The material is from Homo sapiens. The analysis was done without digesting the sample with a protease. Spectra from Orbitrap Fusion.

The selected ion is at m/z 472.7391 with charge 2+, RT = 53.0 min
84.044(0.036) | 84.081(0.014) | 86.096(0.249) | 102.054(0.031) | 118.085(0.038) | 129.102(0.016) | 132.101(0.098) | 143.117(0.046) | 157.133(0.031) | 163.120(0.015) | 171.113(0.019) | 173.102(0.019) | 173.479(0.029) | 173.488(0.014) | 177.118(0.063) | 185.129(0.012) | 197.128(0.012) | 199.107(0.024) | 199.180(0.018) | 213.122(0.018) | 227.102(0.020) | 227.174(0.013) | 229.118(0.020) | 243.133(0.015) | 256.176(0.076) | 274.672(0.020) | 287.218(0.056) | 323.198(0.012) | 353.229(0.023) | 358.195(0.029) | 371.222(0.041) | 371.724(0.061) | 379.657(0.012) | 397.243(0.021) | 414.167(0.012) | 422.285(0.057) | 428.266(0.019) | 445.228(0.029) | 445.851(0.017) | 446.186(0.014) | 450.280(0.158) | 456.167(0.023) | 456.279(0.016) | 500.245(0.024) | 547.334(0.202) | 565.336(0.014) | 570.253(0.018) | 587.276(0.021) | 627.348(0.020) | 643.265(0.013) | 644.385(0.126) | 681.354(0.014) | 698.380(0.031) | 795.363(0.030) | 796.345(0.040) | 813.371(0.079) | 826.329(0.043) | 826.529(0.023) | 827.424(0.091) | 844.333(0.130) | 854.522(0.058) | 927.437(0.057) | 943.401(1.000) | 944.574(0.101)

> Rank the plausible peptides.
GLTNNSPEI, probability 95%

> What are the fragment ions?
immonium E-H2O = 84.044; immonium L/I = 86.096; immonium E = 102.054; y1 = 132.101; a2 = 143.117; b2 = 171.113; y2-H2O = 243.133; y3 = 358.195; y4 = 445.228; b5 = 500.245; b6-NH3 = 570.253; b6 = 587.276; b8-H2O = 795.363; b8-NH3 = 796.345; b8 = 813.371

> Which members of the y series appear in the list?
y1, y3 and y4.